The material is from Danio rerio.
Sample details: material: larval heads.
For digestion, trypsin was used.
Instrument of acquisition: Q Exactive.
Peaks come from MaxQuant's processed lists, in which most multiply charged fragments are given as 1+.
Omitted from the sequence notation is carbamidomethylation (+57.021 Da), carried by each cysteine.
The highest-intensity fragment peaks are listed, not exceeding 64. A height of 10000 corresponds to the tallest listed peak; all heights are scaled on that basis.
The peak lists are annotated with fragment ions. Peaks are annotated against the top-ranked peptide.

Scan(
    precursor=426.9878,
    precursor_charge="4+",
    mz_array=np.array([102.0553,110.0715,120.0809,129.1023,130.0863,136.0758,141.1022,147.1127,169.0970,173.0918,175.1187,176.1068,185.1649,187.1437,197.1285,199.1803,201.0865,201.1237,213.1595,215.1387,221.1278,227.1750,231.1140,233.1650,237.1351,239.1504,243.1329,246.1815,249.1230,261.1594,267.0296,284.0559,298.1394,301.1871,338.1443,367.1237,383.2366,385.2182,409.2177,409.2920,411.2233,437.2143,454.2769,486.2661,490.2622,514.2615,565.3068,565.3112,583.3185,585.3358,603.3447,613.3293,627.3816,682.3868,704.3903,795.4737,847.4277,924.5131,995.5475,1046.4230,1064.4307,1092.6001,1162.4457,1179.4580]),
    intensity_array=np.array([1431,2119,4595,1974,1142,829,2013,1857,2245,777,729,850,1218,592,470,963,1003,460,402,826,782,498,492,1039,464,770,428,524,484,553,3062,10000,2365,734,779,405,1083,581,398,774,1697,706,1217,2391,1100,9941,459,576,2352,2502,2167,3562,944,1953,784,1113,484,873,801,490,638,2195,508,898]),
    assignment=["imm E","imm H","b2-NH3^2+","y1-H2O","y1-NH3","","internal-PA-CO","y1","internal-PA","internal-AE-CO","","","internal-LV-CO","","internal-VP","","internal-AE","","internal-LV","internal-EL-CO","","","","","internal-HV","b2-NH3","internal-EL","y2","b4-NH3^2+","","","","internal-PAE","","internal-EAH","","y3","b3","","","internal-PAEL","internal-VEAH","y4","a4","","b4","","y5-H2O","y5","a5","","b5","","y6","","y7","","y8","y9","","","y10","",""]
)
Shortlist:
1. VREEVPAELVEAHVK (0.99)
Mods: none
Monoisotopic mass: 1703.9206 Da
Explained intensity: 66%
Cleavages seen: 12 of 14
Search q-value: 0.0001
Precursor neutral mass: 1703.922 Da